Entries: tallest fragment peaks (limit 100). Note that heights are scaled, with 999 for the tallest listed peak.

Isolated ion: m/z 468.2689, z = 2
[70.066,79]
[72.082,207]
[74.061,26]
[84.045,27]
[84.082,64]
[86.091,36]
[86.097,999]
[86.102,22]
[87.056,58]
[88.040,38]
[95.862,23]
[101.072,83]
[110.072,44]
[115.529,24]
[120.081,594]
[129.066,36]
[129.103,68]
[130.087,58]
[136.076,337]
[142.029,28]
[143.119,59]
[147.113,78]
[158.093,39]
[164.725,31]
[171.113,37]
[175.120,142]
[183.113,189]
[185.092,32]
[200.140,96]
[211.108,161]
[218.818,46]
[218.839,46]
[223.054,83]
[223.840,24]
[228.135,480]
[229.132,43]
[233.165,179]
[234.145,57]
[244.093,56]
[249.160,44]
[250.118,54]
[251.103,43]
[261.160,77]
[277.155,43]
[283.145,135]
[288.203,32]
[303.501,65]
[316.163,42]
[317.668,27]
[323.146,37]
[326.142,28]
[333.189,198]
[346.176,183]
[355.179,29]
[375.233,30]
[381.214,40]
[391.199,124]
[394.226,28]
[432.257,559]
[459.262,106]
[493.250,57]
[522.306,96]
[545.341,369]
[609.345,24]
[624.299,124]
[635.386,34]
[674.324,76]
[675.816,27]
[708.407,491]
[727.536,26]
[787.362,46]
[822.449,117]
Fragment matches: 175.120 -> y1 +R | 333.189 -> y3 +SA | 432.257 -> y4 +V | 545.341 -> y5 +L | 708.407 -> y6 +Y | 822.449 -> y7 +N | 228.135 -> b2 +LN | 391.199 -> b3 +Y | 158.093 -> y1-NH3 | 229.132 -> y2-NH3 | 316.163 -> y3-NH3 | 211.108 -> b2-NH3 | 200.140 -> a2 | 459.262 -> precursor-H2O^2 | 249.160 -> internal YL-CO | 277.155 -> internal YL | 72.082 -> immonium V | 86.097 -> immonium L/I | 87.056 -> immonium N | 136.076 -> immonium Y
Peptide: LNYLVSAR [99%]
PTMs: none
Molecular formula: C42H70N12O12
Theoretical neutral mass: 934.5236 Da
Error: -0.4 ppm
Intensity explained: 57%
Bond coverage: 6 of 7
Protein: Methylthioribose-1-phosphate isomerase (CG11334, Q9V9X4)
Position in protein: 82-89
Protein's organism: Drosophila melanogaster
Order not fixed by the main ion series: S6-A7

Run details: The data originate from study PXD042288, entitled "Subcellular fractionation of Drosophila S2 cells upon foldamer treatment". The biological material was derived from Drosophila melanogaster. The sample: material: cultured cells; medium: Schneider's Drosophila medium; time: 48 h. Digestion: trypsin. Run on Q Exactive HF, fragmented with HCD.